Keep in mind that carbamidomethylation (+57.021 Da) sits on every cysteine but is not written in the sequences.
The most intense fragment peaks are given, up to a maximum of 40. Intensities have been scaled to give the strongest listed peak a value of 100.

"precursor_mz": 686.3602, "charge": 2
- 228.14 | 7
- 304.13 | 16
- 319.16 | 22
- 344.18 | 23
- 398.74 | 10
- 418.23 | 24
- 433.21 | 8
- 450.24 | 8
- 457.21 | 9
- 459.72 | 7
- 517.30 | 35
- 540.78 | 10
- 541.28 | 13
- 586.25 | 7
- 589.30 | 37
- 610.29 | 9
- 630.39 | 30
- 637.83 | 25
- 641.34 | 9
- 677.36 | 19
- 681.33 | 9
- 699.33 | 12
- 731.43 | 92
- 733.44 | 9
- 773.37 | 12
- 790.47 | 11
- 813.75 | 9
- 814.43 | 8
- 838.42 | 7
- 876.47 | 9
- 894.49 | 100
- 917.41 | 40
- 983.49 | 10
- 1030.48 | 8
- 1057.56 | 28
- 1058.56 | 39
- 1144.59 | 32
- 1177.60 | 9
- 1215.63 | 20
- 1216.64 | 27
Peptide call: GVASYYTLVVDGK
P(correct): 0.99
Modifications: none
Chemical formula: C63H98N14O20
Calculated mass: 1370.7082 Da
Share of listed intensity explained: 54%
Bonds covered: 9 of 12
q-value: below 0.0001
Observed mass: 1370.706 Da
Residues whose order the peaks leave open: G1-V2, D11-K13
Matched peaks:
- 228.14 | 7 b(3)
- 304.13 | 16 unassigned
- 319.16 | 22 y(3)
- 344.18 | 23 unassigned
- 398.74 | 10 unassigned
- 418.23 | 24 y(4)
- 433.21 | 8 unassigned
- 450.24 | 8 unassigned
- 457.21 | 9 unassigned
- 459.72 | 7 unassigned
- 517.30 | 35 y(5)
- 540.78 | 10 unassigned
- 541.28 | 13 unassigned
- 586.25 | 7 unassigned
- 589.30 | 37 unassigned
- 610.29 | 9 unassigned
- 630.39 | 30 y(6)
- 637.83 | 25 unassigned
- 641.34 | 9 unassigned
- 677.36 | 19 parent-H2O++
- 681.33 | 9 unassigned
- 699.33 | 12 unassigned
- 731.43 | 92 y(7)
- 733.44 | 9 unassigned
- 773.37 | 12 unassigned
- 790.47 | 11 unassigned
- 813.75 | 9 unassigned
- 814.43 | 8 unassigned
- 838.42 | 7 unassigned
- 876.47 | 9 y(8)-H2O
- 894.49 | 100 y(8)
- 917.41 | 40 unassigned
- 983.49 | 10 unassigned
- 1030.48 | 8 unassigned
- 1057.56 | 28 y(9)
- 1058.56 | 39 unassigned
- 1144.59 | 32 y(10)
- 1177.60 | 9 unassigned
- 1215.63 | 20 y(11)
- 1216.64 | 27 y(11) iso1

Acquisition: This sample is of Adineta vaga origin. Conditions of this sample: material: whole animal soluble protein extract. Proteins were digested with trypsin. Recorded on timsTOF Pro.